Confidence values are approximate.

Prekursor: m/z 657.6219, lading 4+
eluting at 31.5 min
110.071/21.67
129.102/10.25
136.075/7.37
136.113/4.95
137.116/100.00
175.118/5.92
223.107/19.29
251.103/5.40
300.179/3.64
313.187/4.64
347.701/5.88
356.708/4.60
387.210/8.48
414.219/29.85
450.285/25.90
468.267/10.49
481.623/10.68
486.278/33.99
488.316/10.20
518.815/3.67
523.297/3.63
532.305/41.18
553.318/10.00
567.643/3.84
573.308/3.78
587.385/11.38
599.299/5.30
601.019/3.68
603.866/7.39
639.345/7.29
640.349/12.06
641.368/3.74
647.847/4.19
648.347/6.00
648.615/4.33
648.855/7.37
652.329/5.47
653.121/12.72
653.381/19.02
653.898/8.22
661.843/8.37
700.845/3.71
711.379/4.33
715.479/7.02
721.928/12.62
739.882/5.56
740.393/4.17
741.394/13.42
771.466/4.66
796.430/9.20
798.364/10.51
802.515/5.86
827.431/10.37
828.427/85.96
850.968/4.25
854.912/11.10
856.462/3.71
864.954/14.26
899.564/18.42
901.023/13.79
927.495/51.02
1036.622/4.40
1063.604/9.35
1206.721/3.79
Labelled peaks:
| m/z | ion |
|---|---|
| 175.118 | y1+ |
| 488.316 | y4+ |
| 587.385 | y5+ |
| 715.479 | y6+ |
| 802.515 | y7+ |
| 899.564 | y8+ |
| 450.285 | y8++ |
| 1036.622 | y9+ |
| 518.815 | y9++ |
| 1206.721 | y11+ |
| 603.866 | y11++ |
| 721.928 | y13++ |
| 481.623 | y13+++ |
| 771.466 | y14++ |
| 901.023 | y17++ |
| 601.019 | y17+++ |
| 641.368 | b5+ |
| 356.708 | b6++ |
| 827.431 | b7+ |
| 414.219 | b7++ |
| 661.843 | b12++ |
| 711.379 | b13++ |
| 739.882 | b14++ |
| 796.430 | b15++ |
| 864.954 | b16++ |
| 347.701 | b6-H2O++ |
| 653.121 | precursor-H2O++++ |
| 313.187 | internal PSK |
| 110.071 | imm. H |
Hits:
1. VQREKAN(deam)GTTVHVGIHPSKVVITR, 0.99
PTMs: deamidation on N7; Calculated mass: 2626.4667 Da; Error: -3.1 ppm; Matched intensity: 34%; Bond coverage: 15 of 23; Observed mass: 2626.458 Da

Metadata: The specimen is from Homo sapiens. The sample: material: cell lysate; method: SILAC, Q Exactive; silac pair: MCF-10A vs MCF-7. Digestion protease: trypsin. Fragmentation: HCD.